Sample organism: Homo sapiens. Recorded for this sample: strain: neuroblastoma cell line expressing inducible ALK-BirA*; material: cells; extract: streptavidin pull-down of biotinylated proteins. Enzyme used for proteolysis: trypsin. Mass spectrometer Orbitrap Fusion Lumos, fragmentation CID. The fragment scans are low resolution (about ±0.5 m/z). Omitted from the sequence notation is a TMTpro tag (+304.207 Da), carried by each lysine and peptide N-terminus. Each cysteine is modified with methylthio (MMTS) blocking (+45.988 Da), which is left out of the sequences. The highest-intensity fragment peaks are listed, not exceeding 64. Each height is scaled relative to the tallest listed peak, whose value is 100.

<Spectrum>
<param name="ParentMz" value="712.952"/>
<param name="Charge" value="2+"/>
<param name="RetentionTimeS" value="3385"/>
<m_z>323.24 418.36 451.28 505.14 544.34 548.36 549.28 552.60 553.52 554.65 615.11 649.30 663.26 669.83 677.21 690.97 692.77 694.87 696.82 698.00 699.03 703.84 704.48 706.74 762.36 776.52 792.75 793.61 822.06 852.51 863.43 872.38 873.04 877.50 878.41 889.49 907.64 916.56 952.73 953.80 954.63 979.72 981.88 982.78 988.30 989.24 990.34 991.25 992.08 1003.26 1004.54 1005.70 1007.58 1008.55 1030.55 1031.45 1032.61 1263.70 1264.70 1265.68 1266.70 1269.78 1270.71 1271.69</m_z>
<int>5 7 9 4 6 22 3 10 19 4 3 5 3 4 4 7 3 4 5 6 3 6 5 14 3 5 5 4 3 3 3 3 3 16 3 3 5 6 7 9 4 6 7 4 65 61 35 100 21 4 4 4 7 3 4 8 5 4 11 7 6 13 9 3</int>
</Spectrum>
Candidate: LGSTLTPK
Conf.: 0.99
Modifications: only the fixed ones; Monoisotopic mass: 1423.8896 Da; Intensity explained: 13%; Backbone bonds with an ion: 4 of 7; From protein: Transforming acidic coiled-coil-containing protein 1 (TACC1, O75410); Residues: 345-352; Protein's organism: Homo sapiens
Peak identities: 451.28 = y1, 548.36 = y2, 649.30 = y3, 1007.58 = y7, 418.36 = b1, 776.52 = b5, 877.50 = b6, 544.34 = b3-H2O, 549.28 = y2 M+1, 878.41 = b6 M+1, 1008.55 = y7 M+1